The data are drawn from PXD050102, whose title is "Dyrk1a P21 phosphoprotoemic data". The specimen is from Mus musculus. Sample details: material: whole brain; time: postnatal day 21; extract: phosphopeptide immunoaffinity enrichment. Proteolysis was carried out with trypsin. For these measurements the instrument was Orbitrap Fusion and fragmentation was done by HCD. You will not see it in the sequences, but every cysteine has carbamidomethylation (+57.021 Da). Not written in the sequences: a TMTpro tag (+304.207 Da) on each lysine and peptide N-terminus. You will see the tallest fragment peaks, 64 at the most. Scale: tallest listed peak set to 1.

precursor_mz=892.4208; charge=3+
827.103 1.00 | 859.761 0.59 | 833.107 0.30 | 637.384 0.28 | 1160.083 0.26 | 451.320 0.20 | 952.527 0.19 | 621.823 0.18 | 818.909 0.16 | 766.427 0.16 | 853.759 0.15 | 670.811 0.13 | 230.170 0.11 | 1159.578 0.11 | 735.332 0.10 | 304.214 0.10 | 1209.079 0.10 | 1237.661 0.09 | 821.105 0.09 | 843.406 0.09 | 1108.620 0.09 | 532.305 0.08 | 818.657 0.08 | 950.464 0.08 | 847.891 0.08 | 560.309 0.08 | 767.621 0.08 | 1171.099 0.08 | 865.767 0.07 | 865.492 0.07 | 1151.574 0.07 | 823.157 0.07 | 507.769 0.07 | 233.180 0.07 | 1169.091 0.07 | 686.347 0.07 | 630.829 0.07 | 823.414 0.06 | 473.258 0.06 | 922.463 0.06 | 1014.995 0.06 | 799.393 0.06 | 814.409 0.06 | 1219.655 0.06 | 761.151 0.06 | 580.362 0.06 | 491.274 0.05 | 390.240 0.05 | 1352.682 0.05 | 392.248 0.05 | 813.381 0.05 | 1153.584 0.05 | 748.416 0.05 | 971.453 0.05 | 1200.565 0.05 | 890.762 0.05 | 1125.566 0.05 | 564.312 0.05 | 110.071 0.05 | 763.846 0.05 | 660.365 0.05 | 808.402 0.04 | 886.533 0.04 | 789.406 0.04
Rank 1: SAS(ph)QERS(ph)LDEGVSVEGEK
ID confidence: 90%
Alternative assignments: S(ph)ASQERS(ph)LDEGVSVEGEK, 10%
Modifications: phosphorylation on S3 and phosphorylation on S7 | Elemental formula: C92[13C]14H179N25[15N]4O46P2 | Precursor mass error: +0.8 ppm | Share of listed intensity explained: 36% | Bonds covered: 10 of 17 | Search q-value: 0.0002 | Protein: Voltage-dependent R-type calcium channel subunit alpha-1E (Cacna1e, Q61290) | Species: Mus musculus | Residues the ladder does not order: A2-L8, G11-V12
Labelled peaks for the first candidate: {"b1": 392.248, "y1": 451.320, "b6-98^2+": 473.258, "b3-98": 532.305, "y2": 580.362, "y3": 637.384, "b4-98": 660.365, "b9-98^2+": 670.811, "b10-98^2+": 735.332, "y4-18": 748.416, "b11-98^2+": 763.846, "y4": 766.427, "b5-98": 789.406, "b12-98^2+": 813.381, "precursor-98^3+": 859.761, "y5": 865.492, "y6": 952.527, "y8": 1108.620, "y9-18": 1219.655, "y9": 1237.661, "y10": 1352.682}